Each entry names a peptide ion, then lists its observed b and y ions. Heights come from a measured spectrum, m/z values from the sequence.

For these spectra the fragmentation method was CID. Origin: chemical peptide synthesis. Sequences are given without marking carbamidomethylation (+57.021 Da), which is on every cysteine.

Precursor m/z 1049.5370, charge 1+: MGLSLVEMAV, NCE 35
320.164	1	y3
449.206	3	y4
502.269	7	b5
548.275	3	y5
601.338	10	b6
661.359	3	y6
730.380	37	b7
748.391	8	y7
861.421	41	b8
861.475	41	y8
918.496	2	y9
932.458	100	b9

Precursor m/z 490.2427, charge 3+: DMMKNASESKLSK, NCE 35
147.113	2	y1
174.118	1	y3++
234.145	3	y2
238.166	1	y4++
247.075	9	b2
281.682	13	y5++
310.630	1	b5++
346.149	2	b6++
346.203	2	y6++
347.229	7	y3
378.115	2	b3
389.665	7	b7++
389.719	7	y7++
425.237	5	y8++
475.324	12	y4
482.259	14	y9++
506.210	2	b4
546.306	16	y10++
561.750	3	b10++
562.356	21	y5
611.827	100	y11++
618.292	5	b11++
620.253	10	b5
661.808	13	b12++
677.347	4	y12++
691.290	18	b6
691.398	18	y6
778.322	8	b7
778.430	8	y7
849.468	2	y8
907.365	3	b8
963.511	4	y9
994.397	1	b9
1091.605	1	y10
1122.492	1	b10

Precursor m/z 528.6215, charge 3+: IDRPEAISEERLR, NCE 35
175.119	16	y1
193.113	2	b3++
222.656	24	y3++
229.118	3	b2
287.177	100	y4++
288.203	17	y2
306.161	1	b5++
341.680	4	b6++
385.219	23	b3
395.214	11	y6++
398.222	7	b7++
441.738	4	b8++
444.304	6	y3
451.756	6	y7++
482.272	6	b4
487.275	43	y8++
506.259	11	b9++
551.796	6	y9++
573.347	6	y4
600.323	75	y10++
611.315	21	b5
648.831	42	b11++
678.373	3	y11++
682.352	41	b6
702.389	5	y5
705.373	30	b12++
735.887	3	y12++
789.421	7	y6
795.436	18	b7
882.468	6	b8
902.505	1	y7
973.543	1	y8
1011.511	31	b9
1140.553	8	b10

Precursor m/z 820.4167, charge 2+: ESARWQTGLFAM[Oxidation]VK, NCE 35
246.181	12	y2
288.119	4	b3
391.217	2	y7++
393.217	15	y3
430.206	8	b7++
444.220	21	b4
464.254	25	y4
505.771	1	y9++
515.259	6	b9++
588.793	10	b10++
611.322	36	y5
624.312	30	b11++
630.299	17	b5
676.861	8	y11++
697.830	57	b12++
712.379	17	y12++
724.406	48	y6
747.364	26	b13++
755.895	100	y13++
758.358	70	b6
781.428	38	y7
859.406	20	b7
882.475	26	y8
916.427	33	b8
1010.534	11	y9
1029.511	85	b9
1176.580	62	b10
1196.613	34	y10
1247.617	54	b11
1352.714	2	y11
1394.652	27	b12
1423.751	1	y12
1493.721	46	b13
1510.783	38	y13